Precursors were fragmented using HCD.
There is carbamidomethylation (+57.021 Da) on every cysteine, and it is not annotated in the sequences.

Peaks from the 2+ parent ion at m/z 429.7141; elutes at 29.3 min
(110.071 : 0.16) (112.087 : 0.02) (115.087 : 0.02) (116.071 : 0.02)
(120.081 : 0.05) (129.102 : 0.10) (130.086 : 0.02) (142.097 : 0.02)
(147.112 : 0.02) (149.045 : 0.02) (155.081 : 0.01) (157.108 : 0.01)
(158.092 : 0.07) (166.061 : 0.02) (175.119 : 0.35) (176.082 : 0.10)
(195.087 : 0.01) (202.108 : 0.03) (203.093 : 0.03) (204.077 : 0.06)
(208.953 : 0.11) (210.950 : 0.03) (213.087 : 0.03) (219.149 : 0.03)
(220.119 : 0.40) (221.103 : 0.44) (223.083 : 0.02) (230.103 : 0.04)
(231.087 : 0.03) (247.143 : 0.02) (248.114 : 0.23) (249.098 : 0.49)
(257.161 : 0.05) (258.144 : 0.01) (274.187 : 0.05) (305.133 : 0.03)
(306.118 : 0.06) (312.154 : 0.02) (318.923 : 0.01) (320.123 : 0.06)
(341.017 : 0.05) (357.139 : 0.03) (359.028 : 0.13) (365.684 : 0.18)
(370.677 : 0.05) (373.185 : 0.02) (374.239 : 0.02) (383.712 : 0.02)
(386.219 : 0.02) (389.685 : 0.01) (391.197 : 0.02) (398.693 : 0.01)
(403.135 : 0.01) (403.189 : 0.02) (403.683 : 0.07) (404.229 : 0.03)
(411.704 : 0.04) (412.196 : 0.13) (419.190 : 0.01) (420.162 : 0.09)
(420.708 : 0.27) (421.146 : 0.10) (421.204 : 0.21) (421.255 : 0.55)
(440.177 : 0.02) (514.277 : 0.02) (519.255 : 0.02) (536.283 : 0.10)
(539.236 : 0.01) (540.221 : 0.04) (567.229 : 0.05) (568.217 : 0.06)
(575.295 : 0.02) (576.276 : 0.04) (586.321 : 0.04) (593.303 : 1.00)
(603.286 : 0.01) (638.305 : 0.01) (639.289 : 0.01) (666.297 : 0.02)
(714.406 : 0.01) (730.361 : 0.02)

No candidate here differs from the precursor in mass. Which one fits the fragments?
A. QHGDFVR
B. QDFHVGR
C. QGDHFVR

The answer is A, QHGDFVR.

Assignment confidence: near certain
Assignments:
* 175.119 = y1
* 274.187 = y2
* 421.255 = y3
* 536.283 = y4
* 593.303 = y5
* 730.361 = y6
* 365.684 = y6++
* 157.108 = y1-H2O
* 158.092 = y1-NH3
* 257.161 = y2-NH3
* 404.229 = y3-NH3
* 519.255 = y4-NH3
* 575.295 = y5-H2O
* 576.276 = y5-NH3
* 248.114 = b2-H2O
* 249.098 = b2-NH3
* 305.133 = b3-H2O
* 306.118 = b3-NH3
* 420.162 = b4-H2O
* 421.146 = b4-NH3
* 567.229 = b5-H2O
* 568.217 = b5-NH3
* 666.297 = b6-H2O
* 420.708 = parent-H2O++
* 421.204 = parent-NH3++
* 195.087 = int(HG)
* 219.149 = int(FV-CO)
* 247.143 = int(FV)
* 320.123 = int(GDF)
* 419.190 = int(GDFV)
* 110.071 = immonium H
* 112.087 = immonium R-NH3
* 120.081 = immonium F